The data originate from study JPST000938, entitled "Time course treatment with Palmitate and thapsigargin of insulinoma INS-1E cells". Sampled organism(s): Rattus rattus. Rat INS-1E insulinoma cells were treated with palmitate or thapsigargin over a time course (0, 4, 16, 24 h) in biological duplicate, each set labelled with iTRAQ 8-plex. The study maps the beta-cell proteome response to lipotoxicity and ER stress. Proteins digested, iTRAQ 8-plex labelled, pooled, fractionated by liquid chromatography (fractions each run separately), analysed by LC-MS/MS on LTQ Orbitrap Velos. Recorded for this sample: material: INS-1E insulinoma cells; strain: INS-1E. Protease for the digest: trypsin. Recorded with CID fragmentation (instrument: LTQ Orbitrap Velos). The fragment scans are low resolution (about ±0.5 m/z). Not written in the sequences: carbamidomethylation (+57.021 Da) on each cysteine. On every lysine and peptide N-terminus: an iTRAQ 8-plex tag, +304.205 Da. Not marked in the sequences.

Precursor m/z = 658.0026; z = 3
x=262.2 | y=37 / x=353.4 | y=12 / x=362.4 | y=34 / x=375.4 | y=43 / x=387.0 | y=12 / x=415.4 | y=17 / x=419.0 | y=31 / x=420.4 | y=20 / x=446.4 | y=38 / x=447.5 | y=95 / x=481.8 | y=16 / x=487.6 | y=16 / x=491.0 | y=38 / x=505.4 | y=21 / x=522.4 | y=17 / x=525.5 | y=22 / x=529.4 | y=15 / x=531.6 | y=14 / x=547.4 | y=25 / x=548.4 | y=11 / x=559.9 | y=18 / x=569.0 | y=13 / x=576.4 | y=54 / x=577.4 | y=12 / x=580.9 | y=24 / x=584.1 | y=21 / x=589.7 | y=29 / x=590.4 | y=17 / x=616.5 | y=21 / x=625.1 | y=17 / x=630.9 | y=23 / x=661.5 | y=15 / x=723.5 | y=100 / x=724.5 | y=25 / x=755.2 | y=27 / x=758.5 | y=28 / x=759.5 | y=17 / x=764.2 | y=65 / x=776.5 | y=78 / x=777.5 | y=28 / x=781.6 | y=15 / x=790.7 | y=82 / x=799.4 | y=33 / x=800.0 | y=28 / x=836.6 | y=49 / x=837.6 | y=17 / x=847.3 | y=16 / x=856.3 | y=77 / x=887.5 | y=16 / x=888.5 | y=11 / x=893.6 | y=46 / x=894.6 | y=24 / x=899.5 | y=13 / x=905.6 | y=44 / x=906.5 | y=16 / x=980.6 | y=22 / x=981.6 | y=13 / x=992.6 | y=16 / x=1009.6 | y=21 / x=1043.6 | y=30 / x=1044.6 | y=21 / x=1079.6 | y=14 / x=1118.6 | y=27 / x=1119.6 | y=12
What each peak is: 262.2 [y2+] | 375.4 [y3+] | 446.4 [y4+] | 547.4 [y5+] | 661.5 [y6+] | 776.5 [y7+] | 905.6 [y8+] | 992.6 [y9+] | 1079.6 [y10+] | 569.0 [y11++] | 505.4 [b2+] | 576.4 [b3+] | 723.5 [b4+] | 836.6 [b5+] | 893.6 [b6+] | 980.6 [b7+] | 491.0 [b7++] | 764.2 [b12++] | 799.4 [b13++] | 856.3 [b14++] | 899.5 [b15++] | 529.4 [y5-H2O+] | 758.5 [y7-H2O+] | 887.5 [y8-H2O+] | 525.5 [b8-H2O++] | 755.2 [b12-H2O++] | 790.7 [y15++ or b13-H2O++] | 577.4 [b3+ M+1] | 724.5 [b4+ M+1] | 777.5 [y7+ M+1] | 837.6 [b5+ M+1] | 888.5 [y8-H2O+ M+1] | 894.6 [b6+ M+1] | 906.5 [y8+ M+1] | 981.6 [b7+ M+1]
Match: SLAM(+15.99)LGSSEDNTALSR
Posterior probability: 99%
Chemical formula: C73[13C]7H138N23[15N]O31S | Monoisotopic mass: 1970.9886 Da | Intensity explained: 64% | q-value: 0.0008 | Protein match: Sorting nexin-1 (Snx1, Q99N27)